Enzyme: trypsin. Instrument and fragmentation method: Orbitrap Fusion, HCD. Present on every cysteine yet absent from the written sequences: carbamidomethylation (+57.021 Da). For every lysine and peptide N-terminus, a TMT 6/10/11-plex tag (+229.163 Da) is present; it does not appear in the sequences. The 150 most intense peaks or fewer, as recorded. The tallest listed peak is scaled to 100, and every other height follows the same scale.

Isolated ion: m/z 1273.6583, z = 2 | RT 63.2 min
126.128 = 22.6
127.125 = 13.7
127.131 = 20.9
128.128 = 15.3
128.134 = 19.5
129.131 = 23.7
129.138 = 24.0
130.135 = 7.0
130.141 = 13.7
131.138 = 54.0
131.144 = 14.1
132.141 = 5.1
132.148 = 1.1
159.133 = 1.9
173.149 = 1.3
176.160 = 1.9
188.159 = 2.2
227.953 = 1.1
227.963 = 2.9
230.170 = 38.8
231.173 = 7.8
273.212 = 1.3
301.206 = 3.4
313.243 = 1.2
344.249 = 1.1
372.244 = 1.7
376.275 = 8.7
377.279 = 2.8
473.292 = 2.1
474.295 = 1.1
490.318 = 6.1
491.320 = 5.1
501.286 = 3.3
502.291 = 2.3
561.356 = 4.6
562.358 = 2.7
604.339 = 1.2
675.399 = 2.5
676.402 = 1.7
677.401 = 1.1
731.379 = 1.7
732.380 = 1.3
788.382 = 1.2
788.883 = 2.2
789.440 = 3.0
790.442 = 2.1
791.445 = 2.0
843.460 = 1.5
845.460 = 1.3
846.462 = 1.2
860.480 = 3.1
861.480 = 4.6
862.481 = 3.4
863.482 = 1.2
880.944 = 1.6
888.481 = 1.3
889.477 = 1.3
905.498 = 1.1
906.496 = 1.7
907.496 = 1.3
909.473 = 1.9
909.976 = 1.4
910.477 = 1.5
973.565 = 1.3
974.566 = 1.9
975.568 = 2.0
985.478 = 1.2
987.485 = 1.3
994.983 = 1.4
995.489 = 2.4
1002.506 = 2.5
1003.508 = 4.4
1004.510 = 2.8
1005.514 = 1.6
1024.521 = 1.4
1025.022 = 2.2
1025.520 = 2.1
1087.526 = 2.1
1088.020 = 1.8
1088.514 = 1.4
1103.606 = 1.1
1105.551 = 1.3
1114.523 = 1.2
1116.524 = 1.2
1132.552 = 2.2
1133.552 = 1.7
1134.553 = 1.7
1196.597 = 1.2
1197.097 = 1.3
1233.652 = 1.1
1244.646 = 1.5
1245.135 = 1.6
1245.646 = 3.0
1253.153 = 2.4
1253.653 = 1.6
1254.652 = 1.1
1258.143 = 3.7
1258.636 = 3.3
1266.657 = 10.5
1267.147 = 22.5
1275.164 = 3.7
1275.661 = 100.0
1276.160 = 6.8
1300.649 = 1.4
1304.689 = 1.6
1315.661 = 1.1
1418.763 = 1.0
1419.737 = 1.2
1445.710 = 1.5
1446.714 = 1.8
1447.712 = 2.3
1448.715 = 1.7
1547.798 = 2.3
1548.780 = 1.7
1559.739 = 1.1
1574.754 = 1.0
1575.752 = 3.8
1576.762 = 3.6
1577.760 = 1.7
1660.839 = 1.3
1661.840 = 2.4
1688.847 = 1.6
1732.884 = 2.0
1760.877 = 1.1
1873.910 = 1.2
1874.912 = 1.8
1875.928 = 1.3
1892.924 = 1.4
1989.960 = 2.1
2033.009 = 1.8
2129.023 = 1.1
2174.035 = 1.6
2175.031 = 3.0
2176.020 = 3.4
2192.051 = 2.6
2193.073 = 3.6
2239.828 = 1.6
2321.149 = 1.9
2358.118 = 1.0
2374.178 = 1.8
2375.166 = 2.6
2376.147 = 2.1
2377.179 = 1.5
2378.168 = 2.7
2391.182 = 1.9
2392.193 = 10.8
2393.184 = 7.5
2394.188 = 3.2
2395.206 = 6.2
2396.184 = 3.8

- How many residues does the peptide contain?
  It contains 19 residues.

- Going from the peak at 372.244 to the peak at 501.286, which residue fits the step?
  Gap 129.042: glutamate (E), residue mass 129.043.

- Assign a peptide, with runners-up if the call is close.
  AAETERDELAEEIANNANK (near certain)

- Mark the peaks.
  376.275 is y(1) +K | 490.318 is y(2) +N | 561.356 is y(3) +A | 675.399 is y(4) +N | 789.440 is y(5) +N | 860.480 is y(6) +A | 973.565 is y(7) +I | 301.206 is b(1) +A | 372.244 is b(2) +A | 501.286 is b(3) +E | 731.379 is b(5) +TE | 1002.506 is b(7) +RD | 1244.646 is b(9) +EL | 1315.661 is b(10) +A | 843.460 is y(6)-17 | 985.478 is b(7)-17 | 1114.523 is b(8)-17 | 273.212 is a(1) | 344.249 is a(2) | 473.292 is a(3) | 230.170 is cleaved tag | 126.128 is reporter | 127.125 is reporter | 127.131 is reporter | 128.128 is reporter | 128.134 is reporter | 129.131 is reporter | 129.138 is reporter | 130.135 is reporter | 130.141 is reporter | 131.138 is reporter | 131.144 is reporter | 132.141 is reporter isotope | 132.148 is reporter isotope | 231.173 is cleaved tag isotope | 377.279 is y(1) isotope | 474.295 is a(3) isotope | 502.291 is b(3) isotope | 562.358 is y(3) isotope | 676.402 is y(4) isotope | 677.401 is y(4) 2nd isotope | 732.380 is b(5) isotope | 790.442 is y(5) isotope | 791.445 is y(5) 2nd isotope